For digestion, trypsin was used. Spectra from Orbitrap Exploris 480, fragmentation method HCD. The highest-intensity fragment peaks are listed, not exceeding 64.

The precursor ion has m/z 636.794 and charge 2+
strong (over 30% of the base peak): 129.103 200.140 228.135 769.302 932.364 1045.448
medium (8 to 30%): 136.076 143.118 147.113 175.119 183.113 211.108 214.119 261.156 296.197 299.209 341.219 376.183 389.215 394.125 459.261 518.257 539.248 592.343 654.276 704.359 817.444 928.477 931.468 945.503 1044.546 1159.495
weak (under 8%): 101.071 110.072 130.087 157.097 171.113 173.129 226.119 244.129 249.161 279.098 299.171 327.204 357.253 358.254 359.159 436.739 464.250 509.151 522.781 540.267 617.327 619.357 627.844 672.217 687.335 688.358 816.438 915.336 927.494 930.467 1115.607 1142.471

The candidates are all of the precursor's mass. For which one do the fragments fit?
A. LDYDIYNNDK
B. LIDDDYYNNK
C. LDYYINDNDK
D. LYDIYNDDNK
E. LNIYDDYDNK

E

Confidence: firm, 99%
Annotation:
mz,ion
147.113,y1
261.156,y2
376.183,y3
539.248,y4
654.276,y5
769.302,y6
932.364,y7
1045.448,y8
1159.495,y9
228.135,b2
341.219,b3
129.103,y1-H2O
130.087,y1-NH3
244.129,y2-NH3
359.159,y3-NH3
915.336,y7-NH3
1142.471,y9-NH3
211.108,b2-NH3
200.140,a2
279.098,int. YD
394.125,int. YDD
509.151,int. DDYD
136.076,Y immonium